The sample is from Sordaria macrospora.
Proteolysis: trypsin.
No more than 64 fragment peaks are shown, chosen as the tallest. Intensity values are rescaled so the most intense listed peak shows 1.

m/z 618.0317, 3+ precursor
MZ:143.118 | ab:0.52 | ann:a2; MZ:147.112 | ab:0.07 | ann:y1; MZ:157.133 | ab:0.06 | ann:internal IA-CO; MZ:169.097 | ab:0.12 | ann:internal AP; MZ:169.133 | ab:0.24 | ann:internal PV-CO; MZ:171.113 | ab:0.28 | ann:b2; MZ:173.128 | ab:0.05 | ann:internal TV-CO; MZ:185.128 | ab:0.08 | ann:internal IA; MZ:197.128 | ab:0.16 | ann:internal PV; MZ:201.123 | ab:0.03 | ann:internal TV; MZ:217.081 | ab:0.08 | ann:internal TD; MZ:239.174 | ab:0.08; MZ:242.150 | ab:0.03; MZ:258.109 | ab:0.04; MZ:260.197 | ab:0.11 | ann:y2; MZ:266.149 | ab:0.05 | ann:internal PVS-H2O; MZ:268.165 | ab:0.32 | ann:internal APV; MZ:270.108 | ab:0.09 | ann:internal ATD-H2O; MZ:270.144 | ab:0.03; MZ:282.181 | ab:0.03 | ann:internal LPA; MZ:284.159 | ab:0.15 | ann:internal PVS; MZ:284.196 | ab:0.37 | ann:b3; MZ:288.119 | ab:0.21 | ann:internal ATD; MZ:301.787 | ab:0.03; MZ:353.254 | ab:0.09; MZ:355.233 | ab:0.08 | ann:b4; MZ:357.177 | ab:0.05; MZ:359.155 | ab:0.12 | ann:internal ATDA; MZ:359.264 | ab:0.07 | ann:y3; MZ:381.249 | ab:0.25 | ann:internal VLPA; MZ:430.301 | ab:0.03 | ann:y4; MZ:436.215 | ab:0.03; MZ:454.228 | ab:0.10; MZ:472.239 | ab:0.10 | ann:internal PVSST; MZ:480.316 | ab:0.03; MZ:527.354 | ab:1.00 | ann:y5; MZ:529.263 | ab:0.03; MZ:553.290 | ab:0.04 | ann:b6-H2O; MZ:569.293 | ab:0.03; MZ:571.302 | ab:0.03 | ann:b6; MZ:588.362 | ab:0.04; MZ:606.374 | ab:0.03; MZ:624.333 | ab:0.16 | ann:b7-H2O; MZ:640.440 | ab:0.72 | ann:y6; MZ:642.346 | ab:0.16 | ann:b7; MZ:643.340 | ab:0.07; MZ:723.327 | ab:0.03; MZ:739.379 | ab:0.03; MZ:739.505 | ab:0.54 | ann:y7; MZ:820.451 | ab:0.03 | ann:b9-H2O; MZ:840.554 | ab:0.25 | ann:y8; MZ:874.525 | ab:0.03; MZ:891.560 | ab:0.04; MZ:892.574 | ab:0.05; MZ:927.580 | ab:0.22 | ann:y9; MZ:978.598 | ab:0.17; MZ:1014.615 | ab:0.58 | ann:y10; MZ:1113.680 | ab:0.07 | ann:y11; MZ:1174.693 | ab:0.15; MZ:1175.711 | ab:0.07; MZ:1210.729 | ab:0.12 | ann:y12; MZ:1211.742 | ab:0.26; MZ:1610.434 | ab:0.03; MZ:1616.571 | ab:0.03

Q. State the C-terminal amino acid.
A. K, lysine.

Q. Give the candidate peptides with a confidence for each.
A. GIIATDAPVSSTVLPAVLK, 99%

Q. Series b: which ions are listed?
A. b2, b3, b4, b6 and b7.

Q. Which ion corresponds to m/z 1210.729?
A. The ion y12 gives the peak at m/z 1210.729; it corresponds to the last 12 residues (PVSSTVLPAVLK), charge 1+.

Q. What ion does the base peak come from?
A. What appears at m/z 527.354 is y5, namely the last 5 residues (PAVLK), charge 1+.

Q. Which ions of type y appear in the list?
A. y1, y2, y3, y4, y5, y6, y7, y8, y9, y10, y11 and y12.